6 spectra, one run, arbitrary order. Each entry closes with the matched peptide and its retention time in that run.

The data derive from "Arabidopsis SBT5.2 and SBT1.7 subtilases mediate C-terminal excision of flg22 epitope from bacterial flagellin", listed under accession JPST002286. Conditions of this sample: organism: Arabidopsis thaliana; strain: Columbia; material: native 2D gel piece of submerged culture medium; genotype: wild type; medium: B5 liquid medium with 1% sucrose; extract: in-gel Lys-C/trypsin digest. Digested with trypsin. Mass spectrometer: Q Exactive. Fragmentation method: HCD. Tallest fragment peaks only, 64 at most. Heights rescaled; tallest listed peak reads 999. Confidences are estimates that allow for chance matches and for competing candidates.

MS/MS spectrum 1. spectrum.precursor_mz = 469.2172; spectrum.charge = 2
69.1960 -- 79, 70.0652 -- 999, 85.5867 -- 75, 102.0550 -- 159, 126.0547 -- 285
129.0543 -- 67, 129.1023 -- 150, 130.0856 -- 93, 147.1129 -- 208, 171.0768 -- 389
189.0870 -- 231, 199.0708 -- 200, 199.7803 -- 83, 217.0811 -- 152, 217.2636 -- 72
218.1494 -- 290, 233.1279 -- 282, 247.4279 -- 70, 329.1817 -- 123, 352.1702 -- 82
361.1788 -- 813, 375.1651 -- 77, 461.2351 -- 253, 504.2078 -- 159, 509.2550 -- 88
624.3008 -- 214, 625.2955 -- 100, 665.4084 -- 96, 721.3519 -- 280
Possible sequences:
* ESPYNEAK, probability 99%
Explained peaks:
  70.0652 Imm-P
  361.1788 y6^2
  218.1494 y2
  721.3519 y6
  461.2351 y4
  189.0870 a2
  624.3008 y5
  147.1129 y1
  199.0708 b2-H2O
  504.2078 internal-PYNE
  102.0550 a1
  217.0811 b2
  129.1023 y1-H2O
  329.1817 y3-H2O
  130.0856 y1-NH3
  352.1702 y6-H2O^2
  375.1651 internal-PYN
Elution time: 8.8 minutes

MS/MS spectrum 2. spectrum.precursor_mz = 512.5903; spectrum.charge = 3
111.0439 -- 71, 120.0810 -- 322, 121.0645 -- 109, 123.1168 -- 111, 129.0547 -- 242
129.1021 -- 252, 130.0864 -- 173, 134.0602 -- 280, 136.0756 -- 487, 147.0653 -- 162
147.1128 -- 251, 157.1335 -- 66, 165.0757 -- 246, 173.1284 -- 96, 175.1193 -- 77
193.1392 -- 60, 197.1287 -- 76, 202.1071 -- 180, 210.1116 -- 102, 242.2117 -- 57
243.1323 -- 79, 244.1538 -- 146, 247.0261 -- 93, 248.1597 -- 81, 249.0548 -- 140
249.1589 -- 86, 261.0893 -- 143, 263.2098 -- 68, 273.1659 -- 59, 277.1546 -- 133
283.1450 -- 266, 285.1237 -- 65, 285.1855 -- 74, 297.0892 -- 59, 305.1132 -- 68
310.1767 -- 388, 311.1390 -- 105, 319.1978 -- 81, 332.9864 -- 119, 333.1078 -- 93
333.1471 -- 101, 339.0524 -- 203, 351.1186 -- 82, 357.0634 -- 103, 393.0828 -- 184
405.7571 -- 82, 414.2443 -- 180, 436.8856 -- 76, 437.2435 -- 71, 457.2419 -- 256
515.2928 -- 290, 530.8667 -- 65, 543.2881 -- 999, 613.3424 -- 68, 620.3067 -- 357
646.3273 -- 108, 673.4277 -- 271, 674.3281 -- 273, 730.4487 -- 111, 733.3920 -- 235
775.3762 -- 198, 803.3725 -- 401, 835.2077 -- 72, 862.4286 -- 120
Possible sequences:
* RLSGEMEIYFYK, probability 99%
Explained peaks:
  543.2881 b5
  136.0756 Imm-Y
  803.3725 b7
  310.1767 y2
  620.3067 y4
  120.0810 Imm-F
  515.2928 a5
  674.3281 b6
  283.1450 internal-YF-CO
  457.2419 y3
  129.1021 y1-H2O
  147.1128 y1
  733.3920 y5
  775.3762 a7
  414.2443 b4
  130.0864 y1-NH3
  261.0893 internal-EM
  277.1546 internal-IY
  862.4286 y6
  311.1390 internal-YF
  249.1589 internal-IY-CO
  243.1323 internal-EI
Elution time: 23.4 minutes

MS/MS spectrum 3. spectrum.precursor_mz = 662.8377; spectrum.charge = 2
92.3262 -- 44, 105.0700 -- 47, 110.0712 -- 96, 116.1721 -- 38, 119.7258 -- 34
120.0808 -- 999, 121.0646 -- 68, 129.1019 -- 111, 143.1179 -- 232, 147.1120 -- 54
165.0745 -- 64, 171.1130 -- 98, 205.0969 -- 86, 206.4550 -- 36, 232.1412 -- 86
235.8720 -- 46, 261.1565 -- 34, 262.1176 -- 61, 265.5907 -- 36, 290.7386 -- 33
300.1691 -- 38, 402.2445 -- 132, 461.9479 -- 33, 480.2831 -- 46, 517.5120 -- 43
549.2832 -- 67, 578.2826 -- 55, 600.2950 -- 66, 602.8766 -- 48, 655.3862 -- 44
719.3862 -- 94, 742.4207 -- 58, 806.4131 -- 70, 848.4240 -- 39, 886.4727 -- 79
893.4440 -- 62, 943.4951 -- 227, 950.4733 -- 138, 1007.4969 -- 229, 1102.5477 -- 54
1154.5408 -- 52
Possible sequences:
* GLFGGSSGLM(ox)GLGR, probability 99%
Explained peaks:
  120.0808 Imm-F
  143.1179 a2
  1007.4969 y11
  943.4951 y11-CH4SO
  950.4733 y10
  402.2445 y4
  171.1130 b2
  719.3862 y7
  205.0969 internal-FG
  232.1412 y2
  886.4727 y10-CH4SO
  806.4131 y8
  549.2832 y5
  893.4440 y9
  262.1176 internal-FGG
  742.4207 y8-CH4SO
  1154.5408 y12
  655.3862 y7-CH4SO
  300.1691 b3-H2O
Elution time: 25.3 minutes

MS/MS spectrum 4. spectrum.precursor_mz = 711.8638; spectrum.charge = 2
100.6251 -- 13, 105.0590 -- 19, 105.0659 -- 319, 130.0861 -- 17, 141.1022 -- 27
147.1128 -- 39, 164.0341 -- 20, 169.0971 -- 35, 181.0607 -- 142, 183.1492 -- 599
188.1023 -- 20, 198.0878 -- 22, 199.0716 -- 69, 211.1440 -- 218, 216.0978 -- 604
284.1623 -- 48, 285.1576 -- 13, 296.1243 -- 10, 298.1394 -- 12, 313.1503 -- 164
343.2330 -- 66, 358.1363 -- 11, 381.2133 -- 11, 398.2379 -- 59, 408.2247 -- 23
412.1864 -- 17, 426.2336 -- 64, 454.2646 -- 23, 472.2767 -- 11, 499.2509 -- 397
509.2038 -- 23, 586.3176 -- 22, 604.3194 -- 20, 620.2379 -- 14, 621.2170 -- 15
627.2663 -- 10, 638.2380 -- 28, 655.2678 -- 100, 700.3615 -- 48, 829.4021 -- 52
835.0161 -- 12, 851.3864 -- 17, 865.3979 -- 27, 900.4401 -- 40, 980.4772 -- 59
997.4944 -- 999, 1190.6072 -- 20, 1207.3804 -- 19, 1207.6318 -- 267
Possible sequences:
* SQPIPAENNEPVK, probability 99%
Explained peaks:
  997.4944 y9
  216.0978 b2
  183.1492 internal-PI-CO
  499.2509 y9^2
  1207.6318 y11
  211.1440 internal-PI
  313.1503 b3
  655.2678 internal-PAENNE
  199.0716 b2-NH3
  343.2330 y3
  426.2336 b4
  398.2379 a4
  829.4021 y7
  700.3615 y6
  900.4401 y8
  147.1128 y1
  169.0971 internal-PA
  141.1022 internal-PA-CO
  454.2646 y4-H2O
  408.2247 b4-H2O
  586.3176 y5
  198.0878 b2-H2O
  604.3194 y11^2
  188.1023 a2
  1190.6072 y11-NH3
  130.0861 y1-NH3
  285.1576 a3
  298.1394 internal-PAE
  358.1363 internal-ENN
  472.2767 y4
  296.1243 b3-NH3
Elution time: 13.2 minutes

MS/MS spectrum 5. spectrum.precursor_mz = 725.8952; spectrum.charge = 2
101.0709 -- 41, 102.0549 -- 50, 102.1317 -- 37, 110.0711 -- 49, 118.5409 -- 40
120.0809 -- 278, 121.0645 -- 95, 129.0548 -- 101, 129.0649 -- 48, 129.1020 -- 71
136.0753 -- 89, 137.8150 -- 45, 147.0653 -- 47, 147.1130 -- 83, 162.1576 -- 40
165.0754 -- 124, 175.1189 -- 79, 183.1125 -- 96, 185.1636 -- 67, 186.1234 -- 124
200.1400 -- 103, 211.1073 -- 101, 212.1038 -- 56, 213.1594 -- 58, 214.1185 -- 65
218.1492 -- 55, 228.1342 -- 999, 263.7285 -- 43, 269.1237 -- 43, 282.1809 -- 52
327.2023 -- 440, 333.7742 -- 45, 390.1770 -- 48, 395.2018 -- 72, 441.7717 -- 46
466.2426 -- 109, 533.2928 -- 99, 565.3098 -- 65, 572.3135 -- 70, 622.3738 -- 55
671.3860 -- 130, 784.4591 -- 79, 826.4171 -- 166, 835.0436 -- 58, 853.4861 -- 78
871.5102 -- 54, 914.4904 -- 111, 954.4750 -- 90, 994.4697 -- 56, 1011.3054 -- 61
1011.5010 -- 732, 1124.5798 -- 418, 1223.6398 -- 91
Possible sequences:
* INVIGQNFVAGYR, probability 99%
Explained peaks:
  228.1342 b2
  1011.5010 y9
  327.2023 b3
  1124.5798 y10
  120.0809 Imm-F
  826.4171 y7
  186.1234 internal-NV-CO
  466.2426 y4
  200.1400 a2
  211.1073 b2-NH3
  1223.6398 y11
  954.4750 y8
  136.0753 Imm-Y
  175.1189 y1
  395.2018 y3
  185.1636 internal-VI-CO
  565.3098 y5
  214.1185 internal-NV
  213.1594 internal-VI
  994.4697 y9-NH3
  390.1770 internal-QNF
  129.0649 internal-AG
  101.0709 Imm-Q
Elution time: 25.2 minutes

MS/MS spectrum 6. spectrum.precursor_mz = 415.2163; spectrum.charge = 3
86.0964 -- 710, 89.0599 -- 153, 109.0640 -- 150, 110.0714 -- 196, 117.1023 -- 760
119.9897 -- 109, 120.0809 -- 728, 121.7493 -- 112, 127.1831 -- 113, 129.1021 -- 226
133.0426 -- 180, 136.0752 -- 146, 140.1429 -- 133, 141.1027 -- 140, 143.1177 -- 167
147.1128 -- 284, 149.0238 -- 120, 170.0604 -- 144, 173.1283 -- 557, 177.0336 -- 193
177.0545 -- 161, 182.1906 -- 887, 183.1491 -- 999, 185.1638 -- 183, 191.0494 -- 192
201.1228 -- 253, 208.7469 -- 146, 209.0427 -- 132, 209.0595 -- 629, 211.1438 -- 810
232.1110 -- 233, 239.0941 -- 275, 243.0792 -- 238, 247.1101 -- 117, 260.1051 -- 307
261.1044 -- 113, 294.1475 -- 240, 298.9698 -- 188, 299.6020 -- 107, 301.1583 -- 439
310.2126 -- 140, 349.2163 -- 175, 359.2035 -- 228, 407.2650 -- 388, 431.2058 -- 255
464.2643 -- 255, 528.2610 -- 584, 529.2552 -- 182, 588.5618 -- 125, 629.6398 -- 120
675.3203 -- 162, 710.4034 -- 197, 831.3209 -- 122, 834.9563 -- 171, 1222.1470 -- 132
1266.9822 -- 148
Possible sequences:
* VC(cam)PLVFPHM(ox)K, probability 99%
Explained peaks:
  120.0809 Imm-F
  86.0964 Imm-L/I
  528.2610 y4
  260.1051 b2
  147.1128 y1
  431.2058 y3
  294.1475 y2
  232.1110 a2
  129.1021 y1-H2O
  110.0714 Imm-H
  133.0426 Imm-C(cam)
  675.3203 y5
  310.2126 internal-PLV
Elution time: 18.0 minutes